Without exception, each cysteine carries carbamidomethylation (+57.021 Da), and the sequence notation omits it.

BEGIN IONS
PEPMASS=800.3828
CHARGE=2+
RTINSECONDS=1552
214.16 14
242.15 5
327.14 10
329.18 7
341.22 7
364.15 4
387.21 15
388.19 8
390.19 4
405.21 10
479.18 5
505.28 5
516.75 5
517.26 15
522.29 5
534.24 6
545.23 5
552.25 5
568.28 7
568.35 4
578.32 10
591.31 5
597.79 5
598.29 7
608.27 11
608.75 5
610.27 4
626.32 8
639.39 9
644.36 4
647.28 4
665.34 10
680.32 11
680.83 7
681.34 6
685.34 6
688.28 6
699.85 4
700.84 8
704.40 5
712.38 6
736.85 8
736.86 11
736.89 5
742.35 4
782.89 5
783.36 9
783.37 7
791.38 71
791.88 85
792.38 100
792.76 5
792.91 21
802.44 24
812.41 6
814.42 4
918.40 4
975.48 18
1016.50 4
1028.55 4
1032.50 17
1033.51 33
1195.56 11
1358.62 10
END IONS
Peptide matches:
#1 QIYYGYFSSDTKK [99%]
Modified residues: none
Mass error: -6.6 ppm
Bond coverage: 7 of 12
Precursor neutral mass: 1598.751 Da
Assignments: parent-NH3++ M+1 (792.38); parent-NH3++ (791.88); parent-H2O++ (791.38); y8+ (975.48); y9+ (1032.50); b3-H2O+ (387.21); a2+ (214.16); b5-NH3+ (608.27); y10+ (1195.56); b3+ (405.21); y6+ (665.34); y5+ (578.32); y11+ (1358.62); b3-NH3+ (388.19); y10++ (598.29); b4+ (568.28); y7+ (812.41); b2+ (242.15); y9++ (516.75); b7-NH3+ (918.40)

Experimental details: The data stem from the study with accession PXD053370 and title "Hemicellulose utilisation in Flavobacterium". Source species: Flavobacterium sp. F52. Experimental condition: strain: DSM2064 (UW101); material: whole cells; medium: minimal A medium with xyloglucan. The digest was prepared with trypsin. Spectra from Orbitrap Fusion.